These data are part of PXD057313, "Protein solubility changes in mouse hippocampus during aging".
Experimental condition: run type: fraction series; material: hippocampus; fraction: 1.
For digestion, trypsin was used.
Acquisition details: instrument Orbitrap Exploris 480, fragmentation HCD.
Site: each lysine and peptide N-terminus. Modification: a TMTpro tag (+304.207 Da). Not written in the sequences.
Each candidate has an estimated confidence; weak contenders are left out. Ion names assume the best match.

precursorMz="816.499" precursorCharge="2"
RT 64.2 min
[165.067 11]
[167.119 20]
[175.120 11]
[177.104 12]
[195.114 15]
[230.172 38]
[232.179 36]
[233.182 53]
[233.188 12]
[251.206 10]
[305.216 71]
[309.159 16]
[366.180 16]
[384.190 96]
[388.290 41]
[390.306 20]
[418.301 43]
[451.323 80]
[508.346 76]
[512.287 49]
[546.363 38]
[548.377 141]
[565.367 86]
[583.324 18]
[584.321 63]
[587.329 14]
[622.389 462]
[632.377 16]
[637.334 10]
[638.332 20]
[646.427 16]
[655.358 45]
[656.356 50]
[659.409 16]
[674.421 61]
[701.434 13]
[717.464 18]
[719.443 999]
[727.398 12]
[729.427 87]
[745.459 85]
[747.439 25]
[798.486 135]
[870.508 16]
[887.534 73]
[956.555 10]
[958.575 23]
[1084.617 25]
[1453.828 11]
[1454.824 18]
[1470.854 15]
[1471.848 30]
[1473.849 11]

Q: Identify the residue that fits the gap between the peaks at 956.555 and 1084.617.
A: The spacing of 128.062 matches glutamine (Q), whose residue mass is 128.059.

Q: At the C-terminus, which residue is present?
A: Lysine, K.

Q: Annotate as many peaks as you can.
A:
ion	m/z
cleaved tag	305.216
a1	390.306
b1	418.301
y1	451.323
b2	546.363
y2	548.377
a3	646.427
y3-NH3	659.409
b3	674.421
a4	717.464
b4	745.459
y5-NH3	870.508
y5	887.534
b6	956.555
y6	958.575
b7	1084.617

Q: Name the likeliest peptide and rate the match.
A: LQQAPNQPK
Confidence: high, 99%

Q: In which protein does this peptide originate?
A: BRCA2-interacting transcriptional repressor EMSY (Emsy, Q8BMB0), residues 1008 to 1016.